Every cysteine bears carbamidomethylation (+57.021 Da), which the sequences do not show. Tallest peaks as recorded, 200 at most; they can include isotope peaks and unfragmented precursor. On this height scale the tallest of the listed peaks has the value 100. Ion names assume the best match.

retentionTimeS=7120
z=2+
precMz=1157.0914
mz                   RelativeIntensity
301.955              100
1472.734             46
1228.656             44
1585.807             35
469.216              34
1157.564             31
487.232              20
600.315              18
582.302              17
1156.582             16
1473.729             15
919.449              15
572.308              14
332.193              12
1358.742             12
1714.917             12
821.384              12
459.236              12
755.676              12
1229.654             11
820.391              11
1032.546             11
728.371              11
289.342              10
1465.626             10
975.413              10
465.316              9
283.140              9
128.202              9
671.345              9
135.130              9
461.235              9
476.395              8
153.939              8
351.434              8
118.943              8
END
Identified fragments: 283.140 (b4-H2O+); 332.193 (y3+); 459.236 (a5+); 461.235 (y4+); 469.216 (b5-H2O+); 487.232 (b5+); 582.302 (b6-H2O+); 600.315 (b6+); 671.345 (y6-H2O+); 728.371 (b7+); 820.391 (y7+); 919.449 (y8+); 1032.546 (y9+); 1228.656 (y11+); 1229.654 (y11+ isotope); 1472.734 (y13+); 1473.729 (y13+ isotope); 1585.807 (y14+)
Best hit: AGATWIQLDEPVLVMDLEGQK [0.99]
Formula: C103H165N25O33S
Theoretical neutral mass: 2312.1722 Da
Precursor mass error: -1.7 ppm
Cleavages seen: 10 of 20
Neutral mass: 2312.168 Da
Termini: one end was not made by the enzyme
Order not fixed by the main ion series: A1-W5, D9-E10, P11-V12, M15-L17, G19-K21

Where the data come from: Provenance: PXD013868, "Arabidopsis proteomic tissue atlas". The sample analysed here came from Arabidopsis thaliana. Conditions of this sample: strain: Columbia-0; genotype: wild type. Enzyme: trypsin. MS instrument: Q Exactive HF | fragmentation: HCD.